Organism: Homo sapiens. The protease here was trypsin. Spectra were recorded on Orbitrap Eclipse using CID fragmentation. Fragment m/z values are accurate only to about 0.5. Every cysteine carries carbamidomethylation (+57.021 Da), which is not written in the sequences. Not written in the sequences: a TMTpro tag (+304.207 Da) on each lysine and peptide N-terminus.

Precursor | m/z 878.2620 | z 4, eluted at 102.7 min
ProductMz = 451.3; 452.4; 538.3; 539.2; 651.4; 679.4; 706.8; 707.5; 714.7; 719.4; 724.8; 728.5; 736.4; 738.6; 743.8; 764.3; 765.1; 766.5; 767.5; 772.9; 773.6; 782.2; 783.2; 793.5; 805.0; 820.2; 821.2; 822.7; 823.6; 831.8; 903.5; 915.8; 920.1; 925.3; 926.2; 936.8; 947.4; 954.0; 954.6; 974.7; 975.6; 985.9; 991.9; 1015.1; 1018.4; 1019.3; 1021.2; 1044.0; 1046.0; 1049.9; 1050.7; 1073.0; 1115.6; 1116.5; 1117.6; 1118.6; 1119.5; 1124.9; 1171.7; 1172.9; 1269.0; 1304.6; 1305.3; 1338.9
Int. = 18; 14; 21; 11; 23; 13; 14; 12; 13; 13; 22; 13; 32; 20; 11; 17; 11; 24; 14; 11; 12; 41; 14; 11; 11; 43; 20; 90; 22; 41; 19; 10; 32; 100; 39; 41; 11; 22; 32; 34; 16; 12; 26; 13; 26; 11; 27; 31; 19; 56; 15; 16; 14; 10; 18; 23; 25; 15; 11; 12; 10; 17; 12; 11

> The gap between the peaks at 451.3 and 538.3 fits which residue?
The spacing of 87.0 matches serine (S), whose residue mass is 87.0.

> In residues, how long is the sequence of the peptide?
Its length is 28 residues.

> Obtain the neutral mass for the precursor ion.
In daltons, 3509.019, from (m/z − 1.00728) × 4.

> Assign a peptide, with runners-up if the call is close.
APVVGILVLDGHSVPLPEPLEVAHDLSK
ID confidence: 0.99
Other candidates: none

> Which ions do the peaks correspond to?
451.3 -> y1+ | 538.3 -> y2+ | 651.4 -> y3+ | 766.5 -> y4+ | 903.5 -> y5+ | 925.3 -> y14++ | 974.7 -> y15++ | 1115.6 -> y18++ | 1172.9 -> y19++ | 728.5 -> b5+ | 954.6 -> b7+ | 1338.9 -> b11+ | 738.6 -> b12++ | 831.8 -> b14++ | 936.8 -> b16++ | 1049.9 -> b18++ | 1269.0 -> b22++ | 1304.6 -> b23++ | 822.7 -> b14-H2O++ | 782.2 -> y19+++ or b13++ | 820.2 -> y12++ or y20+++ | 767.5 -> y4+ isotope